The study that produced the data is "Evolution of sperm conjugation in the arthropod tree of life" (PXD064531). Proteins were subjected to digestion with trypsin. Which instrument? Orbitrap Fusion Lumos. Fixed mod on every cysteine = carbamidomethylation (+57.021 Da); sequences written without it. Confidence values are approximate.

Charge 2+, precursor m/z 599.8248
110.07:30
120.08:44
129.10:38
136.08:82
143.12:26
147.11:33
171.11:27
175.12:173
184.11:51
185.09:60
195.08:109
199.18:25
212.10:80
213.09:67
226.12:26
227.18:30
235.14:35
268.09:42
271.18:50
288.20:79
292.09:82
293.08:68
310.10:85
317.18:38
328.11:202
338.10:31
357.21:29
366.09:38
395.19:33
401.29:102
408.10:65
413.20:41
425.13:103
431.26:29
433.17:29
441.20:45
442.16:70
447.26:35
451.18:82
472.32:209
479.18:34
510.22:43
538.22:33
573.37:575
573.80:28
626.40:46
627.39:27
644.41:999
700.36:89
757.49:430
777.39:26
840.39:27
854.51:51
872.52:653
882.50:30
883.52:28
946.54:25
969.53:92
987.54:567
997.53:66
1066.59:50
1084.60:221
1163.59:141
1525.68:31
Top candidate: NPDDLATAILR, probability 99%
Calculated mass: 1197.6354 Da
Mass error: -0.3 ppm
Intensity explained: 78%
Bond coverage: 10 of 10
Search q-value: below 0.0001
Neutral mass: 1197.635 Da
Assignments:
mz,ion
175.12,y1
184.11,a2
185.09,internal PD-CO
195.08,b2-NH3
199.18,internal IL-CO
212.10,b2
213.09,internal PD
227.18,internal IL
271.18,y2-NH3
288.20,y2
310.10,b3-NH3
328.11,internal PDD
357.21,internal LATA
401.29,y3
425.13,b4-NH3
441.20,internal PDDL
442.16,b4
472.32,y4
538.22,b5-NH3
573.37,y5
626.40,y6-H2O
627.39,y6-NH3
644.41,y6
757.49,y7
854.51,y8-H2O
872.52,y8
969.53,y9-H2O
987.54,y9
1066.59,y10-H2O
1084.60,y10